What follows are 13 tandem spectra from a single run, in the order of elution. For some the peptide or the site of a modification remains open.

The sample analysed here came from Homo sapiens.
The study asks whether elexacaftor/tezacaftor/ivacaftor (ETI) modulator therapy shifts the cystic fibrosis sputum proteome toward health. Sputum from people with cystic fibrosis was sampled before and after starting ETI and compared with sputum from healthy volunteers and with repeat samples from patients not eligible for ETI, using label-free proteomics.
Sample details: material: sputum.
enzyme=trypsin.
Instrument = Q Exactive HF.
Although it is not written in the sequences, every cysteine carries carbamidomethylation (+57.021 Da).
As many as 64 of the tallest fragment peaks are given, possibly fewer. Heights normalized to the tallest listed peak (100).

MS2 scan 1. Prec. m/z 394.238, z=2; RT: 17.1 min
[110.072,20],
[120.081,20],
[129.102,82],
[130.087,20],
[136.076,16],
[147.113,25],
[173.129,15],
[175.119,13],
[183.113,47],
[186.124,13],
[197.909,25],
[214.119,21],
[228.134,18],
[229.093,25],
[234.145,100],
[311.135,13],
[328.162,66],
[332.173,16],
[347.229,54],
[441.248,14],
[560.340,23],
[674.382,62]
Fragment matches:
147.11,y1
234.15,y2
347.23,y3
560.34,y5
674.38,y6
228.13,b2
441.25,b4
129.10,y1-H2O
130.09,y1-NH3
186.12,internal NV-CO
214.12,internal NV
229.09,internal NN
328.16,internal NNV
Likeliest peptide: LNNVISK - near certain
Chemical formula: C34H62N10O11 | Calculated mass: 786.4600 Da

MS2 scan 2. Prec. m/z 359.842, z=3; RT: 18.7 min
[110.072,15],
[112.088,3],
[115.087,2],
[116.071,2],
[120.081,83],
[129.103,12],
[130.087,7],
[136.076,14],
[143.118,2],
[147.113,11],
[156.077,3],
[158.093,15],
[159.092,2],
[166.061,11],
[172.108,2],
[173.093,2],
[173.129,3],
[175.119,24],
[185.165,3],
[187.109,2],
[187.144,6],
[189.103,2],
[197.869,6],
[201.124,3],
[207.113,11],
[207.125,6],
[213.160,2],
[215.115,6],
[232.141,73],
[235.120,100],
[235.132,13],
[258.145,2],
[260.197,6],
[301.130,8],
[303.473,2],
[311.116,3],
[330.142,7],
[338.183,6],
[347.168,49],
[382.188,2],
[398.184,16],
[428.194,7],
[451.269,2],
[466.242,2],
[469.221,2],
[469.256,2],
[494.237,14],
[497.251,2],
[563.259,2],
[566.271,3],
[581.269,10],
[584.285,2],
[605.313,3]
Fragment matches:
175.12,y1
232.14,y2
347.17,y3
494.24,y4
581.27,y5
235.12,b2
398.18,b3
497.25,b4
584.29,b5
158.09,y1-NH3
215.12,y2-NH3
330.14,y3-NH3
563.26,y5-H2O
566.27,b5-H2O
207.13,a2
469.26,a4
187.11,internal VS
301.13,internal HY
110.07,H immonium
112.09,R-NH3 immonium
120.08,F immonium
136.08,Y immonium
Likeliest peptide: PHYVSFDGR - near certain
Chemical formula: C49H68N14O14 | Calculated mass: 1076.5039 Da | Source protein: IgGFc-binding protein (FCGBP, Q9Y6R7) | Organism: Homo sapiens

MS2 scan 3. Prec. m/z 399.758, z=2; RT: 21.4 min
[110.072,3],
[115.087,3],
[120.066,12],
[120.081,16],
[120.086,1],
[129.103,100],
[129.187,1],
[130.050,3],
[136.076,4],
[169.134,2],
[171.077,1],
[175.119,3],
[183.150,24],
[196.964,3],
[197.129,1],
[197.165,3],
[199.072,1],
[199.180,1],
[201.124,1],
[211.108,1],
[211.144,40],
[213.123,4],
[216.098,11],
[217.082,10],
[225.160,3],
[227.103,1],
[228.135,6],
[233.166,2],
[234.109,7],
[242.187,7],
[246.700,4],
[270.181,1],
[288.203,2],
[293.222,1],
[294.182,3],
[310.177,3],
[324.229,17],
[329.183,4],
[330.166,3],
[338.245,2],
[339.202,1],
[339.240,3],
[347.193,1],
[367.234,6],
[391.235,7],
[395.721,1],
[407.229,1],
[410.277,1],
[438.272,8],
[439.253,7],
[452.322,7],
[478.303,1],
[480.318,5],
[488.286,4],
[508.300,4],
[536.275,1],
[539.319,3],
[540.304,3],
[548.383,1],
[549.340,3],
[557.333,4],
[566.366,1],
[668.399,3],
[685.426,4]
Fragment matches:
120.07,y1
234.11,y2
347.19,y3
557.33,y5
685.43,y6
242.19,b2
339.24,b3
452.32,b4
216.10,y2-H2O
217.08,y2-NH3
329.18,y3-H2O
330.17,y3-NH3
539.32,y5-H2O
540.30,y5-NH3
668.40,y6-NH3
225.16,b2-NH3
548.38,b5-NH3
324.23,internal PLL
438.27,internal PLLN
Likeliest peptide: LKPLLNT - near certain
Chemical formula: C37H67N9O10 | Calculated mass: 797.5011 Da

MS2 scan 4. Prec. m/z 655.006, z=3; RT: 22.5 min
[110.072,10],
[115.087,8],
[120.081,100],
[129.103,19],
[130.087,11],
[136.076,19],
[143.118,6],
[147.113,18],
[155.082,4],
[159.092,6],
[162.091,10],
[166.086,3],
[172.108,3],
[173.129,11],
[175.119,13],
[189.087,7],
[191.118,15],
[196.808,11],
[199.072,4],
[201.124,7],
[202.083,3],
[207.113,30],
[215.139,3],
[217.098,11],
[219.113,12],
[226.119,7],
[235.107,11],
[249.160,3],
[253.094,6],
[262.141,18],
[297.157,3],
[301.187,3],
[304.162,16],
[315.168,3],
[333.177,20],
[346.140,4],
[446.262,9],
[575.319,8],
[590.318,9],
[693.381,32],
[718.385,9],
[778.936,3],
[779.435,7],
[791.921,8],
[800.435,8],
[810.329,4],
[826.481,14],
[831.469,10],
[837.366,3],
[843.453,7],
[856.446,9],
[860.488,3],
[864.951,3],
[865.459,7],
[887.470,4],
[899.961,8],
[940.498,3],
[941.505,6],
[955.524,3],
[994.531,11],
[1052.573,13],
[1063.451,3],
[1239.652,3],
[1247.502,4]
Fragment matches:
147.11,y1
262.14,y2
333.18,y3
446.26,y4
860.49,y8
800.44,y15 2+
864.95,y16 2+
235.11,b2
129.10,y1-H2O
130.09,y1-NH3
315.17,y3-H2O
791.92,y15-NH3 2+
856.45,y16-NH3 2+
217.10,b2-H2O
346.14,b3-H2O
207.11,a2
155.08,internal GP
120.08,F immonium
Likeliest peptide: FSEGRGSRPQ(+0.98)GPFLIADK - very likely
Chemical formula: C87H135N25O27 | Calculated mass: 1961.9959 Da | Source protein: Matrix metalloproteinase-9 (MMP9, P14780) | Organism: Homo sapiens

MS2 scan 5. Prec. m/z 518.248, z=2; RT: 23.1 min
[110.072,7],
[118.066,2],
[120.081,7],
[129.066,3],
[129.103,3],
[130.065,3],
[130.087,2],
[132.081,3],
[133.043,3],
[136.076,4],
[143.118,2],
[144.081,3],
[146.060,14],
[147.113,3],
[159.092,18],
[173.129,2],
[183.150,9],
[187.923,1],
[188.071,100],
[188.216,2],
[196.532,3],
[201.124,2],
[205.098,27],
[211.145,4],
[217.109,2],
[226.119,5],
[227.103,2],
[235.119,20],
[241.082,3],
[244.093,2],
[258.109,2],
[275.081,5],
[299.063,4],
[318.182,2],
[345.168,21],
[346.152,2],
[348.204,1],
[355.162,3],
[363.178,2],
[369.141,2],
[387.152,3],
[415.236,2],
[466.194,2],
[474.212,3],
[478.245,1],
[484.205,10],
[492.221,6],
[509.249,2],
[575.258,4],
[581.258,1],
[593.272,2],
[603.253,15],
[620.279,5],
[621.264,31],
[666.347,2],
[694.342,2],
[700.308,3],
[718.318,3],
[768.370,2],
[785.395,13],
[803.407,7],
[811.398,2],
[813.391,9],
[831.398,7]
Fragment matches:
205.10,y1
318.18,y2
415.24,y3
235.12,b2
363.18,b3
492.22,b4
621.26,b5
718.32,b6
831.40,b7
217.11,b2-H2O
345.17,b3-H2O
346.15,b3-NH3
474.21,b4-H2O
603.25,b5-H2O
700.31,b6-H2O
813.39,b7-H2O
593.27,a5
803.41,a7
509.25,precursor-H2O 2+
183.15,internal PL-CO
211.15,internal PL
226.12,internal PQ
227.10,internal Q(+0.98)P
258.11,internal QE
355.16,internal PQE
369.14,internal QEQ(+0.98)-H2O
387.15,internal QEQ(+0.98)
484.21,internal PQEQ(+0.98)
581.26,internal PQEQ(+0.98)P
694.34,internal PQEQ(+0.98)PL
110.07,H immonium
159.09,W immonium
Likeliest peptide: HPQEQ(+0.98)PLW - near certain
Chemical formula: C48H66N12O14 | Calculated mass: 1034.4821 Da | Source protein: Proline-rich protein 4 (PRR4, Q16378) | Organism: Homo sapiens

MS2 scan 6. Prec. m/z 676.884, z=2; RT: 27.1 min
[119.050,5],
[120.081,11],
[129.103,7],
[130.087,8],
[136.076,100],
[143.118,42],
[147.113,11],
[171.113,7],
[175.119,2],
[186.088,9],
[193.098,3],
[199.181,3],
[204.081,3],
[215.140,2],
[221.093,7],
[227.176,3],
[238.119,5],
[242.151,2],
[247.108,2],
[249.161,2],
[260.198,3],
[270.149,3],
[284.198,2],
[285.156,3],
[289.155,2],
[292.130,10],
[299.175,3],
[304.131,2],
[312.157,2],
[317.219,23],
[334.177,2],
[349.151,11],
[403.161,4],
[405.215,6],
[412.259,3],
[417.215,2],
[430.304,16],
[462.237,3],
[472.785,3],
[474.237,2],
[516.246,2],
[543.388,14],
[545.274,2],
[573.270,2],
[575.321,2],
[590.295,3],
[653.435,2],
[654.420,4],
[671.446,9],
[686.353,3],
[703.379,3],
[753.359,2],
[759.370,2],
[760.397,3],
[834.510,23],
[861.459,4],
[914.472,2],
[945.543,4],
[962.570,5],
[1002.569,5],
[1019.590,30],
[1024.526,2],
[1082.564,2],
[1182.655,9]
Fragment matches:
147.11,y1
260.20,y2
317.22,y3
430.30,y4
543.39,y5
671.45,y6
834.51,y7
962.57,y8
1019.59,y9
1182.66,y10
171.11,b2
334.18,b3
129.10,y1-H2O
130.09,y1-NH3
654.42,y6-NH3
945.54,y8-NH3
1002.57,y9-NH3
143.12,a2
186.09,internal GQ
193.10,internal YG-CO
199.18,internal LL-CO
221.09,internal YG
227.18,internal LL
242.15,internal QL
284.20,internal LLG
292.13,internal QY
349.15,internal YGQ
405.22,internal YQL
412.26,internal QLLG
462.24,internal IYGQ
136.08,Y immonium
Likeliest peptide: GIYGQYQLLGIK - near certain
Chemical formula: C64H101N15O17 | Calculated mass: 1351.7500 Da | Source protein: Pancreatic adenocarcinoma up-regulated factor (ZG16B, Q96DA0) | Organism: Homo sapiens

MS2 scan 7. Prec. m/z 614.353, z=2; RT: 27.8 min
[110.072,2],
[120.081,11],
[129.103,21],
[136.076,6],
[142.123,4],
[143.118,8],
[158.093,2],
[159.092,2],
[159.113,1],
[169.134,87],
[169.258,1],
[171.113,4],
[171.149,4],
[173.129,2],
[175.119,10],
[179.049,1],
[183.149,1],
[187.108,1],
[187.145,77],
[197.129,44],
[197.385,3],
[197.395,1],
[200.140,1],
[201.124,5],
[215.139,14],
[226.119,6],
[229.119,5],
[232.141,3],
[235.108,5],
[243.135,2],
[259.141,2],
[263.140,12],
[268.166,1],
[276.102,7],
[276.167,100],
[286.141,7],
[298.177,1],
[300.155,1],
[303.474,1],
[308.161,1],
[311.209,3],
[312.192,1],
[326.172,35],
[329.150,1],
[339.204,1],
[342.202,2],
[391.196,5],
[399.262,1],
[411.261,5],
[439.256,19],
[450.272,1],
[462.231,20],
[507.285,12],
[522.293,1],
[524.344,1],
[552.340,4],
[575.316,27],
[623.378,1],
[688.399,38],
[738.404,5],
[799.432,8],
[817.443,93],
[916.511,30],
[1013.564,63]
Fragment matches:
175.12,y1
276.17,y2
391.20,y3
462.23,y4
575.32,y5
688.40,y6
817.44,y7
916.51,y8
1013.56,y9
507.29,y9 2+
215.14,b2
312.19,b3
411.26,b4
158.09,y1-NH3
259.14,y2-NH3
799.43,y7-H2O
197.13,b2-H2O
522.29,b5-H2O
187.15,a2
201.12,internal VE-CO
229.12,internal VE
243.14,internal EL
300.16,internal LAD
308.16,internal PVE-H2O
326.17,internal PVE
342.20,internal VEL
439.26,internal LPVE
552.34,internal PVELL
623.38,internal PVELLA
Likeliest peptide: TLPVELLADTR - near certain
Chemical formula: C54H94N14O18 | Calculated mass: 1226.6871 Da | Source protein: BPI fold-containing family B member 2 (BPIFB2, Q8N4F0) | Organism: Homo sapiens

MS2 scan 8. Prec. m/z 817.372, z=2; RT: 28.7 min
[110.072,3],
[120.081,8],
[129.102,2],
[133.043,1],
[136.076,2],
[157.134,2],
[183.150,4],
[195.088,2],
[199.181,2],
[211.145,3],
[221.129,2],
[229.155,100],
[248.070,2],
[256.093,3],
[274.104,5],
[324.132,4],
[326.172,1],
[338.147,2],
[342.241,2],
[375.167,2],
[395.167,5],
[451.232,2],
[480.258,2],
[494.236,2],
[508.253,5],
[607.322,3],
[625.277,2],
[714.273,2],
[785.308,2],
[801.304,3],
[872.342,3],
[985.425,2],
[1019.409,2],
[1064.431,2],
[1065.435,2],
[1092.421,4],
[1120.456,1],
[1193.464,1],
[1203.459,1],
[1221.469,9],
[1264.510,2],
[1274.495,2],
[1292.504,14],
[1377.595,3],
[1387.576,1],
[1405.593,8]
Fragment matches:
229.16,y2
342.24,y3
274.10,b3
1092.42,b10
1221.47,b11
1292.50,b12
1405.59,b13
211.15,y2-H2O
256.09,b3-H2O
1203.46,b11-H2O
1274.50,b12-H2O
1387.58,b13-H2O
1064.43,a10
1264.51,a12
1377.60,a13
195.09,internal GH
248.07,internal SC
324.13,internal GHE
338.15,internal HEA
395.17,internal GHEA
451.23,internal HEAL
110.07,H immonium
120.08,F immonium
133.04,C(cam) immonium
1065.44,a10 M+1
Likeliest peptide: GDTFSCMVGHEALPL - very likely
Chemical formula: C70H108N18O23S2 | Calculated mass: 1632.7276 Da | Source protein: Immunoglobulin heavy constant alpha 1 (IGHA1, P01876) | Organism: Homo sapiens

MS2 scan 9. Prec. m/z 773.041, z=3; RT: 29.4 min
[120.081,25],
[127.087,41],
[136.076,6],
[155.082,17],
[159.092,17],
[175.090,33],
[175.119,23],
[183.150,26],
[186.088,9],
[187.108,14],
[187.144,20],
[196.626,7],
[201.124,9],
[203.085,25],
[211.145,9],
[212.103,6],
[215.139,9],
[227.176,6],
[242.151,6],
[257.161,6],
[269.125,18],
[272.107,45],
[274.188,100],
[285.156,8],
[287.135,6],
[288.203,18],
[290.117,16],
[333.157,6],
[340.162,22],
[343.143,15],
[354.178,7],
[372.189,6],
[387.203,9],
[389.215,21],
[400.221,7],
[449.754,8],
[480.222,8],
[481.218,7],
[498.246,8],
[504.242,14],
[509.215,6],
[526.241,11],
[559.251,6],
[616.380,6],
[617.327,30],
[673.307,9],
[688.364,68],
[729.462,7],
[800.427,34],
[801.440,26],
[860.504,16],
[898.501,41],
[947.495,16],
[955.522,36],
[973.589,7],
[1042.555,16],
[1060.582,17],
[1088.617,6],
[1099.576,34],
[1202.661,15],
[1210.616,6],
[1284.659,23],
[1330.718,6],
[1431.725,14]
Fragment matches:
175.12,y1
274.19,y2
389.22,y3
504.24,y4
617.33,y5
688.36,y6
898.50,y8
449.75,y8 2+
955.52,y9
1042.56,y10
1099.58,y11
1284.66,y13
1431.73,y14
203.09,b2
290.12,b3
257.16,y2-NH3
372.19,y3-NH3
1210.62,y12-NH3
272.11,b3-H2O
343.14,b4-H2O
175.09,a2
127.09,internal PG-CO
155.08,internal PG
183.15,internal PI-CO
186.09,internal NA
211.15,internal PI
269.13,internal PGN
333.16,internal FGQ
340.16,internal APGN
526.24,internal PGNAW
673.31,internal PGNAWF
120.08,F immonium
159.09,W immonium
Likeliest peptide: AMSAPGNAWFGQGSGPIALDDVR - near certain
Chemical formula: C101H153N29O32S | Calculated mass: 2316.0957 Da | Source protein: Scavenger receptor cysteine-rich domain-containing protein DMBT1 (DMBT1, Q9UGM3) | Organism: Homo sapiens

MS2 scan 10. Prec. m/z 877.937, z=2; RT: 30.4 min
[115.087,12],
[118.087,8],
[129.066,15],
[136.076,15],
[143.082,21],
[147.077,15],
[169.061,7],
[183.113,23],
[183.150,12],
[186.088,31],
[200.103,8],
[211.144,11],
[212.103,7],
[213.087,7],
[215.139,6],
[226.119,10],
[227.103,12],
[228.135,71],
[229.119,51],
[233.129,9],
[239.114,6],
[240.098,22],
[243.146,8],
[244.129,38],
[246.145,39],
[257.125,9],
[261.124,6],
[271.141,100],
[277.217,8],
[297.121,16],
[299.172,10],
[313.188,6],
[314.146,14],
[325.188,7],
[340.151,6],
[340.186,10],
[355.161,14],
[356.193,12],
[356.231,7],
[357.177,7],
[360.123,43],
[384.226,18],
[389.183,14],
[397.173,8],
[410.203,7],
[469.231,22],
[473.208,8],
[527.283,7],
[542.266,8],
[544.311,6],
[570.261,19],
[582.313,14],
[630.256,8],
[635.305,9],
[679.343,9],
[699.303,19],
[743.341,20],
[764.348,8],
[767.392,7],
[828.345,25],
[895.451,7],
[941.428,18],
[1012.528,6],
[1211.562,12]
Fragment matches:
118.09,y1
246.15,y2
544.31,y5
1012.53,y9
143.08,b2
271.14,b3
384.23,b4
743.34,b7
1211.56,b11
228.14,y2-H2O
229.12,y2-NH3
356.19,y3-H2O
357.18,y3-NH3
527.28,y5-NH3
679.34,b7-CH4SO
115.09,a2
243.15,a3
356.23,a4
299.17,internal LGQ
313.19,internal AQL
314.15,internal GQQ
340.19,internal PLE
360.12,internal PDM(+15.99)
469.23,internal PLEE
473.21,internal LPDM(+15.99)
570.26,internal PDM(+15.99)PL
582.31,internal PLEEL
699.30,internal PDM(+15.99)PLE
Likeliest peptide: AAQLPDM(+15.99)PLEELGQQV - very likely
Chemical formula: C75H123N19O27S | Calculated mass: 1753.8557 Da | Source protein: Mucin-5B (MUC5B, Q9HC84) | Organism: Homo sapiens

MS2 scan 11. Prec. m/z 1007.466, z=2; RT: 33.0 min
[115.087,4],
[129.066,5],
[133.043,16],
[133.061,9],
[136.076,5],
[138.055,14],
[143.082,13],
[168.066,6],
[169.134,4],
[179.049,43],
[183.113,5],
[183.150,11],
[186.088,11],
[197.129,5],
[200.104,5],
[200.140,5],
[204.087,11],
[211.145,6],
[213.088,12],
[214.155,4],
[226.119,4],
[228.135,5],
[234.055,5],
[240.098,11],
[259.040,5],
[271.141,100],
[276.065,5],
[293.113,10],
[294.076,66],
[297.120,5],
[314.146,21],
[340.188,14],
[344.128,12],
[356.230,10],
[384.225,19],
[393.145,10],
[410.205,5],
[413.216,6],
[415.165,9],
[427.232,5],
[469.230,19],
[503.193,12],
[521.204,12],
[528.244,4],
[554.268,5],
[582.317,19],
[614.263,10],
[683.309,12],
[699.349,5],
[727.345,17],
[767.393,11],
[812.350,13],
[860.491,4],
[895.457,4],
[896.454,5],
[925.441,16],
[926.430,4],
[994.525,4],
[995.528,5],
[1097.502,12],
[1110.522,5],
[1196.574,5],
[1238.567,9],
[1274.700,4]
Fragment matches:
179.05,y1
294.08,y2
393.15,y3
521.20,y4
143.08,b2
271.14,b3
384.23,b4
727.35,b7
276.07,y2-H2O
503.19,y4-H2O
115.09,a2
356.23,a4
699.35,a7
183.15,internal LP-CO
186.09,internal GQ
200.10,internal AQ
200.14,internal QV-CO
211.15,internal LP
213.09,internal PD
228.14,internal QV
314.15,internal GQQ
340.19,internal PLE
344.13,internal PDM
413.22,internal GQQV
427.23,internal LGQQ
469.23,internal PLEE
554.27,internal PDMPL
582.32,internal PLEEL
683.31,internal PDMPLE
133.04,C(cam) immonium
Likeliest peptide: AAQLPDMPLEELGQQVDC - very likely
Chemical formula: C84H136N22O31S2 | Calculated mass: 2012.9183 Da | Source protein: Mucin-5B (MUC5B, Q9HC84) | Organism: Homo sapiens

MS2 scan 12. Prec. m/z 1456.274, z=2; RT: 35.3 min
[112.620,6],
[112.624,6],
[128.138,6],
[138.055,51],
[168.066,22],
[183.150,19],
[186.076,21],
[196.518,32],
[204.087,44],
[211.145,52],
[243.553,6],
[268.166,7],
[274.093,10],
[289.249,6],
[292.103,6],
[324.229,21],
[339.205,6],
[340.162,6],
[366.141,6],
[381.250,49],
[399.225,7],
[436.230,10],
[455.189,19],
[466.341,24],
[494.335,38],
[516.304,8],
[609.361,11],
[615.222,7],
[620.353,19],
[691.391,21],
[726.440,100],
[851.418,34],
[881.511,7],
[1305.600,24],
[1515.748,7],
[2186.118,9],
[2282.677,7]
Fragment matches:
516.30,y5
726.44,y7
436.23,b4
620.35,b6
691.39,b7
851.42,b8
1305.60,b12
1515.75,b14
2186.12,b21
324.23,internal LIP
339.21,internal PLQ
340.16,internal PNQ
381.25,internal GLIP
399.23,internal LGID
455.19,internal PNQD
494.34,internal PLLGI
609.36,internal PLLGID
Likeliest peptide: GHLQIAACPNQDPLQGTTGLIPLLGIDV - very likely
Chemical formula: C128H211N35O40S | Calculated mass: 2910.5273 Da | Source protein: Superoxide dismutase [Mn], mitochondrial (SOD2, P04179) | Organism: Homo sapiens

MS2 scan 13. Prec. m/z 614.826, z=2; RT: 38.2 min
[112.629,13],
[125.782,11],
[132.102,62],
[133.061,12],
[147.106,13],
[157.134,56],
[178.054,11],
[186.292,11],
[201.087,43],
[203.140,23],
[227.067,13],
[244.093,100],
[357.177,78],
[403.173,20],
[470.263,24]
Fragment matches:
132.10,y1
244.09,b2
357.18,b3
470.26,b4
227.07,b2-NH3
Likeliest peptide: QDLLTAAPASEI - likely